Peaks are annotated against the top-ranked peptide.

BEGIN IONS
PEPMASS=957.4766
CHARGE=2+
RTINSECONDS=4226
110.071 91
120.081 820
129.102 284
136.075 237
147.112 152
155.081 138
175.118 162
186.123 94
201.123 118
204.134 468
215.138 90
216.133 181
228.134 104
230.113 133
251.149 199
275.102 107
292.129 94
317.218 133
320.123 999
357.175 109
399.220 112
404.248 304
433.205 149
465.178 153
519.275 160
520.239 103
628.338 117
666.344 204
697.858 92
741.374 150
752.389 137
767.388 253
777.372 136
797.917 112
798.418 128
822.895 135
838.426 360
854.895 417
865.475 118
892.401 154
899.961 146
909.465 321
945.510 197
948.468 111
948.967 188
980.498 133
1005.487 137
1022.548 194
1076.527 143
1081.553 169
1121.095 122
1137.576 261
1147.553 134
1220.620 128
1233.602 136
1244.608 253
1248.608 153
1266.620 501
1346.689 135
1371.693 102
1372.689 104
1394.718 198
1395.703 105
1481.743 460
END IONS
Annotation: {"147.112": "y1 +K", "204.134": "y2 +G", "317.218": "y3 +L", "404.248": "y4 +S", "519.275": "y5 +D", "666.344": "y6 +F", "767.388": "y7 +T", "838.426": "y8 +A", "909.465": "y9 +A", "1022.548": "y10 +L", "1137.576": "y11 +D", "1266.620": "y12 +E", "1394.718": "y13 +K", "697.858": "y13++", "1481.743": "y14 +S", "741.374": "y14++", "797.917": "y15++ +I", "899.961": "y17++ +GF", "320.123": "b3 +DGF", "433.205": "b4 +I", "520.239": "b5 +S", "777.372": "b7 +KE", "892.401": "b8 +D", "1005.487": "b9 +L", "1076.527": "b10 +A", "1147.553": "b11 +A", "1248.608": "b12 +T", "129.102": "y1-H2O", "186.123": "y2-H2O", "292.129": "a3", "1220.620": "a12", "948.468": "prec-H2O++", "948.967": "prec-NH3++", "201.123": "internal IS", "216.133": "internal SK", "120.081": "imm F", "798.418": "y15++ 13C"}
Candidate: DGFISKEDLAATFDSLGK
Probability correct: 99%
Alternatives: -
Modifications: none
Monoisotopic mass: 1912.9418 Da
Mass error: -1.7 ppm
Matched intensity: 68%
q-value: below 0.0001
From protein: Myosin regulatory light polypeptide 9-like (LOC116288977, A0A6P8H882)
Neutral mass: 1912.939 Da
Order not fixed by the main ion series: G2-F3

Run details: Origin (species): Actinia fragacea. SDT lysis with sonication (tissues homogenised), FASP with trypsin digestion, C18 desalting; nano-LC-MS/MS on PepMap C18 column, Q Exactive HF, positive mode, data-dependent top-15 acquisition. Experimental condition: material: nematocysts; extract: SDT buffer protein extract, trypsin digest. Enzymatic digestion was performed using trypsin. Tandem mass spectra were obtained on Q Exactive HF.